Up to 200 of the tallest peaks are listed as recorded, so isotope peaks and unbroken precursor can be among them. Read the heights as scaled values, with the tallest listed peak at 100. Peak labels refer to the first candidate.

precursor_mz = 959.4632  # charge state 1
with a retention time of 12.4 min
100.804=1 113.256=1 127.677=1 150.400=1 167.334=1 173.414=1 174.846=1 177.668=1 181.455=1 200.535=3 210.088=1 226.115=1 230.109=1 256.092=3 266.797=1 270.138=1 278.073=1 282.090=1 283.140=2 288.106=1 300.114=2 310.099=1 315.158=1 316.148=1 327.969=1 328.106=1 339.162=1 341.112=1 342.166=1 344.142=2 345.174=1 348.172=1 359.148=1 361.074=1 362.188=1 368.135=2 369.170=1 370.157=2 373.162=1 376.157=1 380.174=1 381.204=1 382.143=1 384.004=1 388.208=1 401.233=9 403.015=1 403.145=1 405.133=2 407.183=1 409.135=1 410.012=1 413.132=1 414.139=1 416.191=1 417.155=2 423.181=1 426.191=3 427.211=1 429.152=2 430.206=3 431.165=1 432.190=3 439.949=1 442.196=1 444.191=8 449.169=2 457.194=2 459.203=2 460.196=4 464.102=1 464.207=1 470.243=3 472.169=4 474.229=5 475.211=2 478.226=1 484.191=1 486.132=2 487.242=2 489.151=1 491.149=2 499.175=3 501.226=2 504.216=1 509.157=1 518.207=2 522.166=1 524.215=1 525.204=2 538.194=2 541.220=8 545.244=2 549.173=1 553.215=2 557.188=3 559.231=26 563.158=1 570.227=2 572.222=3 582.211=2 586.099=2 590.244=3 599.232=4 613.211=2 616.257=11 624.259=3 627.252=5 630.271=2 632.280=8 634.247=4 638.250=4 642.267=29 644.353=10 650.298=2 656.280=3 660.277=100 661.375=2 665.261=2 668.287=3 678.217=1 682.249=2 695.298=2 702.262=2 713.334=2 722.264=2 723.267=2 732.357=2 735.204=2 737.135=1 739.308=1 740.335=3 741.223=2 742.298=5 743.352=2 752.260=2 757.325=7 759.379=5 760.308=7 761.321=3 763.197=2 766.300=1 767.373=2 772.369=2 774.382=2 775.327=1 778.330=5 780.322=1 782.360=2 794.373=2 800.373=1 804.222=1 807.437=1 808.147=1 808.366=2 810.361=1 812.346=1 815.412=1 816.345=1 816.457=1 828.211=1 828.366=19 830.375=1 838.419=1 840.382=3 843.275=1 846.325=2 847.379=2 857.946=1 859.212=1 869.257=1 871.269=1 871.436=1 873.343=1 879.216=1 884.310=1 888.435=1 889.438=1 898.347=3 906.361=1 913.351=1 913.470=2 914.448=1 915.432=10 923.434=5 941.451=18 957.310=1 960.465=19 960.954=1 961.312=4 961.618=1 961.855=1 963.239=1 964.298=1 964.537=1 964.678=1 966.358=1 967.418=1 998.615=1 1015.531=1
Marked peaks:
y4: 401.23
y6 +KD: 644.35
y7 +D: 759.38
y8 +E: 888.44
b5: 559.23
b6 +T: 660.28
b7 +P: 757.33
b8 +A: 828.37
b4-H2O: 426.19
b5-H2O: 541.22
b6-H2O: 642.27
b7-H2O: 739.31
b8-H2O: 810.36
a6: 632.28
a8: 800.37
precursor-H2O: 941.45
TPA internal: 270.14
KDT internal: 345.17
DKD internal: 359.15
EDK internal: 373.16
DKDT internal: 460.20
y8 isotope: 889.44
Possible identities:
1) AEDKDTPAL (99%)
Molecular formula: C40H66N10O17
Theoretical neutral mass: 958.4607 Da
Precursor error: -5.0 ppm
Matched intensity: 44%
Bonds covered: 7 of 8
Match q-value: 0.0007
Species: Homo sapiens
Measured neutral mass: 958.456 Da

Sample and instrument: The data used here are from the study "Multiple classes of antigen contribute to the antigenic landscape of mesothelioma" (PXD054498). The sample is from Homo sapiens. Recorded for this sample: material: pleural effusion cells; clinical group: epithelioid malignant pleural mesothelioma; extract: HLA class I peptides (W6/32 immunoprecipitation). The workflow contained no protease digestion step. MS/MS acquired on Bruker Daltonics timsTOF series.